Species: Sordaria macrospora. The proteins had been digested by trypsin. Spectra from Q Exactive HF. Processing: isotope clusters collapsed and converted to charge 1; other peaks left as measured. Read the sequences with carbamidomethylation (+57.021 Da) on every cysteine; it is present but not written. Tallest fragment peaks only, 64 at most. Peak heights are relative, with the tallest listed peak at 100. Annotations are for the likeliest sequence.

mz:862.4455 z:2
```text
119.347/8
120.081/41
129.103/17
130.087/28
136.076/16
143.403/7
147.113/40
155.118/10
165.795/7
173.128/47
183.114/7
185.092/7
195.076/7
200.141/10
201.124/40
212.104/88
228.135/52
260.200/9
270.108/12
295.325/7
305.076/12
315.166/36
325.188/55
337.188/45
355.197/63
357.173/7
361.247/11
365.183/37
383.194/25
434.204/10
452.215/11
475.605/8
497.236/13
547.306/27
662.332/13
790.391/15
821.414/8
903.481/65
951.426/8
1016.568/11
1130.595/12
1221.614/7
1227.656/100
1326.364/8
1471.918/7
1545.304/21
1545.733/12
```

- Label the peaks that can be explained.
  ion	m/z
y1-H2O	129.103
y1-NH3	130.087
y1	147.113
y2	260.200
b3	270.108
SLN internal	315.166
LNP internal	325.188
a4	355.197
y3	361.247
b4-H2O	365.183
b4	383.194
b5	497.236
y5	547.306
y6	662.332
y7	790.391
b8	821.414
y8	903.481
y9	1016.568
y10	1130.595
y11	1227.656

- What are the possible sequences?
  (pyro)-QASLNPNILQDADTIK
Match confidence: very high, 99%

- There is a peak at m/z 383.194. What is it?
  Identity of m/z 383.194: b4 - the first 4 residues (QASL), charge 1+.

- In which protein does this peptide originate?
  Importin N-terminal domain-containing protein (SMACR_02502, A0A8S8ZG42), residues 669 to 684.

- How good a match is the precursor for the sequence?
  Theory gives m/z 862.4467; the error is then -1.4 ppm.

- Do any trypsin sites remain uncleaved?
  There are none.